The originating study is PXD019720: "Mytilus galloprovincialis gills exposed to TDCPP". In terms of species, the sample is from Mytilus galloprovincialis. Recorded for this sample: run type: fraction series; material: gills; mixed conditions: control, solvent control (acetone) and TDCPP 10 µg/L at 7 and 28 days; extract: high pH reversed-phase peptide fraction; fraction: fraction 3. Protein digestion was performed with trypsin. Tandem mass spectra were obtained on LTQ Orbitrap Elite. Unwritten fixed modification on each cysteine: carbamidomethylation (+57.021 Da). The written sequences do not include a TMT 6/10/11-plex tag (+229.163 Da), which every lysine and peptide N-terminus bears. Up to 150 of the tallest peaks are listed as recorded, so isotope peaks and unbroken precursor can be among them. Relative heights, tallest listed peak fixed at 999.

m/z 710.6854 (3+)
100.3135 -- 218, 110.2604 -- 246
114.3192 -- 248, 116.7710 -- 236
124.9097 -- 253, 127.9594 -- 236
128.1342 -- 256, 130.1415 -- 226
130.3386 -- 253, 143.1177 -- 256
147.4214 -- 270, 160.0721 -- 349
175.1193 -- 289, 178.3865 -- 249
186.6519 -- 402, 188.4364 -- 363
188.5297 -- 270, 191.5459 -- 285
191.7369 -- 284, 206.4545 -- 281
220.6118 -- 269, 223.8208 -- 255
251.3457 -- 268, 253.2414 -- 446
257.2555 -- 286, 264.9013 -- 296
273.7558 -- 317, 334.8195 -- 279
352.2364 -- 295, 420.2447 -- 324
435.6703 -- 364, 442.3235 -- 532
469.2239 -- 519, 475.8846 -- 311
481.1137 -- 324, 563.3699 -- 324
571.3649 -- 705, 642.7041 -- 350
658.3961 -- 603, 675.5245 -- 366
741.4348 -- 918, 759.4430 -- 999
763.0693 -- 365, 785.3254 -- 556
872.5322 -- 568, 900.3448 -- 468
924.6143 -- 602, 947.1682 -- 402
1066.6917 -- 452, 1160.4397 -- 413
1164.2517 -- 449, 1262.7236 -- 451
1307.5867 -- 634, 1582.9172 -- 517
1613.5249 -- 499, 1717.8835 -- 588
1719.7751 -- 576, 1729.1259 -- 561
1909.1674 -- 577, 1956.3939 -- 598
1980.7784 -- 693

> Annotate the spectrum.
reporter ion = 128.1342 | reporter ion = 130.1415 | y1 = 175.1193 | b2 = 442.3235 | y3 = 469.2239 | b3 = 571.3649 | b4 = 658.3961 | b5-H2O = 741.4348 | b5 = 759.4430 | y6 = 785.3254 | b6 = 872.5322 | y7 = 900.3448

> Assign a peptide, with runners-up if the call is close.
VLESTIVCVDNSDYMR
Estimated probability: 99%

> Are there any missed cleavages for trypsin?
The peptide contains none.

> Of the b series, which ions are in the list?
b2, b3, b4, b5 and b6.

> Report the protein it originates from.
26S proteasome non-ATPase regulatory subunit 4 (MGAL_10B053420, A0A8B6FUD2), residues 2 to 17.